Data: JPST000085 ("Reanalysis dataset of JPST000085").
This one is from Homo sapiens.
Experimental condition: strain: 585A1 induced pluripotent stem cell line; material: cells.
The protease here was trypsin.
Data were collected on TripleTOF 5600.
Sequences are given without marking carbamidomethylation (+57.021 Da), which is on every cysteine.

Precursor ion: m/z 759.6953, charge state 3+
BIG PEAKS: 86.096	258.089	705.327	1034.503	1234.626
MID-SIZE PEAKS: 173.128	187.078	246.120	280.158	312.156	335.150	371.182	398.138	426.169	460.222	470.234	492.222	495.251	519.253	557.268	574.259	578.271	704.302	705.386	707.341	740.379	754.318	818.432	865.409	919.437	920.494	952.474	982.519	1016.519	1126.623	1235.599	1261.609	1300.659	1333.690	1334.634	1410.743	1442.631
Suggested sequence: GAWCVPCLVSLDTLQELCR (90%)
Error: -4.9 ppm
Explained intensity: 34%
From protein: Histone-lysine N-methyltransferase SUV39H2 (SUV39H2, Q9H5I1)
Residues the ladder does not order: G1-V5, P6-L8, S10-L11, D12-T13, Q15-L17, C18-R19
Peak identities:
ion	m/z
imm(L/I)	86.096
y2+	335.150
b5+	574.259
y5+	705.327
y6+	818.432
y8+	1034.503
y10+	1234.626
y11+	1333.690